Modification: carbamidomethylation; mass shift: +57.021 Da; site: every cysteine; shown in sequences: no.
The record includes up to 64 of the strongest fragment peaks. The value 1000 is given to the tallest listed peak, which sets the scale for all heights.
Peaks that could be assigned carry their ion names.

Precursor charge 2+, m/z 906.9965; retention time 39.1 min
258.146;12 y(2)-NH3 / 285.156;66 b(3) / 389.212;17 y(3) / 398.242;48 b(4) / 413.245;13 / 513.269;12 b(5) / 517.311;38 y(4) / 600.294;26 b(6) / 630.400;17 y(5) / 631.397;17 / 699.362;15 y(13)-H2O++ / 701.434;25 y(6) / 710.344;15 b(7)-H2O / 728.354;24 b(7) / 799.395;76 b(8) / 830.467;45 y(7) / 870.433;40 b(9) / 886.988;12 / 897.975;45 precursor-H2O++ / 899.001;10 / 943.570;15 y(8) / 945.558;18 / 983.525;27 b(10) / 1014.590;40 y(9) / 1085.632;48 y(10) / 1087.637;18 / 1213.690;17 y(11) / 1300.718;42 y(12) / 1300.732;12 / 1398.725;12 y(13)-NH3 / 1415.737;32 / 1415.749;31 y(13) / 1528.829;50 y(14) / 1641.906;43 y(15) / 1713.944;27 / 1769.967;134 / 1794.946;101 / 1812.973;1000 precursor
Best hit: [+43.0058]-GALIDSQAAIEALKNQK [90%]
Formula: C77H133N23O27; Monoisotopic mass: 1811.9741 Da; Source protein: D-lactate dehydrogenase (ldhA, P52643); Protein's organism: Escherichia coli

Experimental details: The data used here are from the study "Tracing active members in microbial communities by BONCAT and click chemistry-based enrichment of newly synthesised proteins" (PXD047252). The study covers Saccharomyces cerevisiae and Escherichia coli str. K-12 substr. W3110. The study develops a workflow to enrich newly synthesised proteins labelled by BONCAT (azidohomoalanine) using click chemistry and streptavidin affinity capture for metaproteomics. It was tested on a mixture of AHA-labelled E. coli shifted from glucose to lactose and unlabelled yeast. It was then applied to a laboratory biogas reactor community shifted from glucose to ethanol. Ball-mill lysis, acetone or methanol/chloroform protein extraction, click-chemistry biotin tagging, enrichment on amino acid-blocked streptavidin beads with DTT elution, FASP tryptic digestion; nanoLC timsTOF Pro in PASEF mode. The sample: extract: newly synthesised protein eluate (amino acid-blocked streptavidin beads). Digestion was done with trypsin. The spectra were recorded on Bruker Daltonics timsTOF series.